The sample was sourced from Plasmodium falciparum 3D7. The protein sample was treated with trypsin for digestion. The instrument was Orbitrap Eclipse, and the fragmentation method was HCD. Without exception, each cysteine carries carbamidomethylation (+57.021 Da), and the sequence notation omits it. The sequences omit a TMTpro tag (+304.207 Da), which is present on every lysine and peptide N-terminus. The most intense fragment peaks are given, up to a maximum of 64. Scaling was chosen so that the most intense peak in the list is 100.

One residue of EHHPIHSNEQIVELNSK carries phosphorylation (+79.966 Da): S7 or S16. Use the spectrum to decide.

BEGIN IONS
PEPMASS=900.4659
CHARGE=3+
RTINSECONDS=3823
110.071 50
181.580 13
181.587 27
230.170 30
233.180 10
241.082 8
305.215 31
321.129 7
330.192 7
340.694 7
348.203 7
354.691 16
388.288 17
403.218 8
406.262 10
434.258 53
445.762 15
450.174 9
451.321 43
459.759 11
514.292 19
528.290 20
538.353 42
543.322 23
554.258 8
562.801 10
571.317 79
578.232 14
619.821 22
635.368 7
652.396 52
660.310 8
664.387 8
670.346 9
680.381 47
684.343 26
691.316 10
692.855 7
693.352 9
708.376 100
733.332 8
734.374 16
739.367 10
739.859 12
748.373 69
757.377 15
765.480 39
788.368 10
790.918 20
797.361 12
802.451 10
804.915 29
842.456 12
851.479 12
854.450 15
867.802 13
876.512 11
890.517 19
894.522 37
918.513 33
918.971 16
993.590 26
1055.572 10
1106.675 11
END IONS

Checked against y2 at 538.353, y3 at 652.396 and y4 at 765.480: S7 fits, no fit for S16. The modification is placed on S7, which gives EHHPIHS(ph)NEQIVELNSK.

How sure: 99%
Annotated peaks: 708.376 b3 | 571.317 b2 | 748.373 b10-H3PO4++ | 434.258 b1 | 652.396 y3 | 110.071 imm(H) | 680.381 a3 | 451.321 y1 | 538.353 y2 | 765.480 y4 | 894.522 y5 | 918.513 b5 | 305.215 whole tag | 804.915 b11-H3PO4++ | 684.343 b9-H3PO4++ | 993.590 y6 | 543.322 a2 | 619.821 b8-H3PO4++ | 528.290 b6++ | 890.517 a5 | 918.971 b13-H3PO4++ | 354.691 b3++ | 854.450 b12-H3PO4++ | 867.802 parent-H3PO4+++ | 797.361 b10++ | 842.456 y12-H3PO4++ | 459.759 b5++ | 876.512 y5-H2O | 1106.675 y7 | 406.262 a1 | 562.801 b7-H3PO4++ | 1055.572 b6 | 733.332 b9++ | 403.218 b4++ | 348.203 int(HPI) | 635.368 y3-NH3